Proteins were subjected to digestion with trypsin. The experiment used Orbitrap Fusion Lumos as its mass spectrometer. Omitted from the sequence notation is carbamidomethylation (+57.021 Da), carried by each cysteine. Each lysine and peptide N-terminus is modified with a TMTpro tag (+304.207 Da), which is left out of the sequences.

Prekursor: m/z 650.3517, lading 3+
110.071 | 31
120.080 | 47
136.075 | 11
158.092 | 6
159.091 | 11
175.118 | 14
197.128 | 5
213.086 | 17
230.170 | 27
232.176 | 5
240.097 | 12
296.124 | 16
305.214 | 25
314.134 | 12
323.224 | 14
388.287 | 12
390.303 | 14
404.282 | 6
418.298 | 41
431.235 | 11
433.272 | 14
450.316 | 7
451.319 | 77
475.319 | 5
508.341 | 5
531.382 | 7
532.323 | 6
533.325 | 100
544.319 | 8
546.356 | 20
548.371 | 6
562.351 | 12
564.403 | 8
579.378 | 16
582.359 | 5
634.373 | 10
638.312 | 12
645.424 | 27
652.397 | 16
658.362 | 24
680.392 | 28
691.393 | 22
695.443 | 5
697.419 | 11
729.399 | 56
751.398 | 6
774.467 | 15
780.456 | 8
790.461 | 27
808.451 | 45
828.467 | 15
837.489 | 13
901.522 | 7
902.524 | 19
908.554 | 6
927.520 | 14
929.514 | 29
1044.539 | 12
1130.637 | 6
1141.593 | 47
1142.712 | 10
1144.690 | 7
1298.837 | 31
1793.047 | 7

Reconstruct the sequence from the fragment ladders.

Precursor m/z = 650.3517, charge = 3+, neutral mass = 1948.033 Da.

Starting from water plus a proton (19.018), the y series reads from the C-terminus:
y1 175.118: +156.100 = R
y3 431.235: +256.117 = a gap consistent with Q + Q
y4 544.319: +113.084 = L/I
y5 658.362: +114.043 = N
y6 729.399: +71.037 = A
y7 828.467: +99.068 = V
y8 929.514: +101.047 = T
y9 1044.539: +115.025 = D
y10 1141.593: +97.054 = P
Step from the last y ion to MH+: 807.45 = a gap (residues unknown)

The b series is read from the N-terminus and starts from a proton (1.007):
b1 418.298: +417.291 = L/I with the terminal +304.21
b2 533.325: +115.027 = D
b3 680.392: +147.067 = F
b4 808.451: +128.059 = Q

Result: LDFQPDTVANL<gap 256.117>R, incomplete where a mass is shown. Leu and Ile weigh the same, so both are written L.

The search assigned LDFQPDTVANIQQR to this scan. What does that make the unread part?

- QQ: calculated 256.117, observed 256.117
Its calculated mass is 1948.034 Da, and the precursor gives 1948.033.

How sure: 99%
Matched peaks: y1 at 175.118; y3 at 431.235; y4 at 544.319; y5 at 658.362; y6 at 729.399; y7 at 828.467; y8 at 929.514; y9 at 1044.539; y10 at 1141.593; b1 at 418.298; b2 at 533.325; b3 at 680.392; b4 at 808.451; y1-NH3 at 158.092; a1 at 390.303; a3 at 652.397; a4 at 780.456; internal-PD at 213.086; internal-PDT-H2O at 296.124; internal-PDT at 314.134; F immonium at 120.080; whole tag at 305.214